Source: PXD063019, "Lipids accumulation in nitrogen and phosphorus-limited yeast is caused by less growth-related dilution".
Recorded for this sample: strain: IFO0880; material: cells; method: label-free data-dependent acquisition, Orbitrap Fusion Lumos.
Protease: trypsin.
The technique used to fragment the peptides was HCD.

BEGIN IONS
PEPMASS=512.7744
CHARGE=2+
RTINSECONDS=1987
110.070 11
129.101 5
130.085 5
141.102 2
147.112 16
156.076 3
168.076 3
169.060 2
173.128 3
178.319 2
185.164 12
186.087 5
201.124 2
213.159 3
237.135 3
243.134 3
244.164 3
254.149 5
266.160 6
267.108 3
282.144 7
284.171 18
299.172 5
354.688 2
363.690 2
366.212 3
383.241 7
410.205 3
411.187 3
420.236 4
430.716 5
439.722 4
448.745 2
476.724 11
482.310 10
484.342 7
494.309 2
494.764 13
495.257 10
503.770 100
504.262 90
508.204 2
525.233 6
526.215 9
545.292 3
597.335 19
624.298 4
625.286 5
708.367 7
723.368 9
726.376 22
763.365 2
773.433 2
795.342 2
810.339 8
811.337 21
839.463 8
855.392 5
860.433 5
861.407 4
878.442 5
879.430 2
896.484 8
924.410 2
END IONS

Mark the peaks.
147.112 = y1 +K; 284.171 = y2 +H; 383.241 = y3 +V; 482.310 = y4 +V; 597.335 = y5 +D; 726.376 = y6 +E; 363.690 = y6^2; 839.463 = y7 +L; 420.236 = y7^2; 896.484 = y8 +G; 448.745 = y8^2; 186.087 = b2 +QG; 299.172 = b3 +L; 878.442 = b8; 439.722 = b8^2; 129.101 = y1-H2O; 130.085 = y1-NH3; 266.160 = y2-H2O; 366.212 = y3-NH3; 708.367 = y6-H2O; 354.688 = y6-H2O^2; 168.076 = b2-H2O; 169.060 = b2-NH3; 282.144 = b3-NH3; 410.205 = b4-H2O; 411.187 = b4-NH3; 525.233 = b5-H2O; 526.215 = b5-NH3; 624.298 = b6-H2O; 625.286 = b6-NH3; 723.368 = b7-H2O; 860.433 = b8-H2O; 861.407 = b8-NH3; 430.716 = b8-H2O^2; 503.770 = parent-H2O^2; 504.262 = parent-NH3^2; 237.135 = int(VH); 243.134 = int(LE); 110.070 = imm(H)

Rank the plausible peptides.
QGLEDVVHK (prob. 99%)

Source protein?
Phospho-2-dehydro-3-deoxyheptonate aldolase (FGENESH: predicted gene_7.397, A0A0K3CLR7, Rhodotorula toruloides), residues 51 to 59.

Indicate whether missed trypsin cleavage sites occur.
No, none.

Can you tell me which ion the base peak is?
The m/z 503.770 peak is parent-H2O^2, meaning the whole peptide after loss of water.

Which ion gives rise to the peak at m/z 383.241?
Peak at m/z 383.241, assigned y3: the last 3 residues (VHK), charge 1+.